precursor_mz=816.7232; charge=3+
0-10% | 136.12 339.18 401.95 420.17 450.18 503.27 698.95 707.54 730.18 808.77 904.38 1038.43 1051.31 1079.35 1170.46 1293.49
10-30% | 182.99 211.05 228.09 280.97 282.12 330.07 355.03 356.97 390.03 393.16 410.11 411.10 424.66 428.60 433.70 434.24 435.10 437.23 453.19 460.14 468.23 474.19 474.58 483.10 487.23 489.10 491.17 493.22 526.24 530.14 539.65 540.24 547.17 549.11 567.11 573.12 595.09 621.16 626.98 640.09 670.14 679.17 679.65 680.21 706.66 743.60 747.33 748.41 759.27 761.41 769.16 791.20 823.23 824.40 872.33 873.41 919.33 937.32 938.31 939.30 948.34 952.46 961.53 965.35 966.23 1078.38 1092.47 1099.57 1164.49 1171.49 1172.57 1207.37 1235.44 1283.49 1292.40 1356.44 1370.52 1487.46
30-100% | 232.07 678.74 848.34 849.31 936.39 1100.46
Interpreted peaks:
136.12  immonium Y
232.07  y2
330.07  y3-NH3
433.70  b8^2
483.10  b9^2
530.14  y5-NH3
539.65  b10^2
547.17  y5
549.11  b5-H2O
567.11  b5
621.16  b11^2
678.74  b12^2
747.33  y7
848.34  y8
849.31  y8 isotope
948.34  b9-NH3
961.53  y9
965.35  b9
966.23  b9 isotope
1078.38  b10
1079.35  b10 isotope
1092.47  y10
1100.46  b20-H2O^2 or b20-NH3^2
1356.44  b12
1370.52  y12
1487.46  b13
Rank 1: PAM(+15.99)NHPDSVIYDMITSILSDGR
Chance of being right: 99%
Modifications: oxidation on M3
Chemical formula: C104H166N28O36S2
Calculated monoisotopic mass: 2447.1461 Da
Precursor error: +0.7 ppm
Share of listed intensity explained: 37%
Bonds covered: 11 of 21
Protein match: Peptidase M16-like (Tery_2773, Q110W8)
Protein positions: 384-405
Organism: Trichodesmium erythraeum
Order not shown by the fragments: P1-H5, P6-S8, S16-I17, L18-D20, G21-R22

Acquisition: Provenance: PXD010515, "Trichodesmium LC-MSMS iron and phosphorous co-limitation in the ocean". organism=Trichodesmium erythraeum IMS101. Experimental condition: strain: IMS101. Peptides were generated by digestion with trypsin. Which instrument? Orbitrap Fusion. Fragments were measured at unit resolution, so match them within 0.5 m/z.